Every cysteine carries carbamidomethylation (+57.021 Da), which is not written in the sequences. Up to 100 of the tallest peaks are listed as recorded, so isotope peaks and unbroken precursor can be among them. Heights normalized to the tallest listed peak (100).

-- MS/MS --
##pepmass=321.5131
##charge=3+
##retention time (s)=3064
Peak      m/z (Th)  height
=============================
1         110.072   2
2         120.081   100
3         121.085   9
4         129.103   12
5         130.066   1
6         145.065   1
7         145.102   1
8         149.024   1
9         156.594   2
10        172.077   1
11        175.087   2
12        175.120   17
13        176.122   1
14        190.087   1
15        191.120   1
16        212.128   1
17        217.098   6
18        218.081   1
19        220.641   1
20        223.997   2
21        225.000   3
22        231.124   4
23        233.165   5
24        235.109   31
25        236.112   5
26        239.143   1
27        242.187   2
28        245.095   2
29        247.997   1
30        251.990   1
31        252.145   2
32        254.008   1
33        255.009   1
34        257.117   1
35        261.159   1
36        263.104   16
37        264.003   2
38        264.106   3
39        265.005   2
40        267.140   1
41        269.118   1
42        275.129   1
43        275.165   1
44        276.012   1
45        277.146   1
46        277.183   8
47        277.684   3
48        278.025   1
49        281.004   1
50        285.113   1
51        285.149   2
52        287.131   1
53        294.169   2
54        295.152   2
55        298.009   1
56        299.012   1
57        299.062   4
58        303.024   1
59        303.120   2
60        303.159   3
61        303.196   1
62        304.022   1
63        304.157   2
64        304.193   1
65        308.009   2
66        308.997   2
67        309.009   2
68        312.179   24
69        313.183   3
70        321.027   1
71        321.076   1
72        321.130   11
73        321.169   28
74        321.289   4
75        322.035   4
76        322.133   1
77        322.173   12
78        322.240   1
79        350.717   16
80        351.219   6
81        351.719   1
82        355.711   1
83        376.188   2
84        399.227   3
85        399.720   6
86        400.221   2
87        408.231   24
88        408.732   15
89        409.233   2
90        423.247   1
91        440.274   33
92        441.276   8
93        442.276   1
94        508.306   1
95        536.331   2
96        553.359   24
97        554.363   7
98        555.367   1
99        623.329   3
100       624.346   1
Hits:
1) FDFLKHR | almost certain
Share of listed intensity explained: 73%; Backbone bonds with an ion: 6 of 6; Stretches of unproven order: none
Peak annotations: imm(H) 110.072 | imm(F) 120.081 | imm(F) isotope 121.085 | y2^2+ 156.594 | y1 175.120 | y1 isotope 176.122 | y3-17^2+ 212.128 | y3^2+ 220.641 | internal FL-28 233.165 | a2 235.109 | a2 isotope 236.112 | internal LK 242.187 | b2-18 245.095 | internal FL 261.159 | b2 263.104 | b2 isotope 264.106 | y4^2+ 277.183 | y4^2+ isotope 277.684 | y2-18 294.169 | y2-17 295.152 | y2 312.179 | y2 isotope 313.183 | y5^2+ 350.717 | y5^2+ isotope 351.219 | y5^2+ 2nd isotope 351.719 | internal DFL 376.188 | y6-18^2+ 399.227 | y6-17^2+ 399.720 | y6-17^2+ isotope 400.221 | y6^2+ 408.231 | y6^2+ isotope 408.732 | y6^2+ 2nd isotope 409.233 | y3-17 423.247 | y3 440.274 | y3 isotope 441.276 | y3 2nd isotope 442.276 | y4-17 536.331 | y4 553.359 | y4 isotope 554.363 | y4 2nd isotope 555.367

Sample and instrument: Sampled organism(s): Homo sapiens. Fragmented using HCD.